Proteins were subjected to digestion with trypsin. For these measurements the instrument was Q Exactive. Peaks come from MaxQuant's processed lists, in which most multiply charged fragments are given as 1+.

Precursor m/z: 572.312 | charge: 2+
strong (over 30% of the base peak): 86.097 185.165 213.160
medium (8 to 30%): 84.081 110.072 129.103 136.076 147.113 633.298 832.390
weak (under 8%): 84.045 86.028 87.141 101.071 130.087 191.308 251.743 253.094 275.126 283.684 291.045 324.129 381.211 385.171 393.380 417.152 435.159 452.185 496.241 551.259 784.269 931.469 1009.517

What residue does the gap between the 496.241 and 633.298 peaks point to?
For a gap of 137.057, the match is histidine (H), with residue mass 137.059.

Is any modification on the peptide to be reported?
Modifications to report: none.

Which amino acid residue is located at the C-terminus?
Lysine (K)

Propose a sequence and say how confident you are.
VLVAQHDAYK
Match confidence: 0.99

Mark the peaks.
84.045	Q-17 immonium
84.081	K-17 immonium
86.097	L/I immonium
101.071	Q immonium
110.072	H immonium
129.103	y1-18
130.087	y1-17
136.076	Y immonium
147.113	y1
185.165	a2
213.160	b2
253.094	HD internal
324.129	HDA internal
381.211	y3
452.185	AQHD internal
496.241	y4
633.298	y5
832.390	y7
931.469	y8

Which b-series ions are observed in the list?
b2.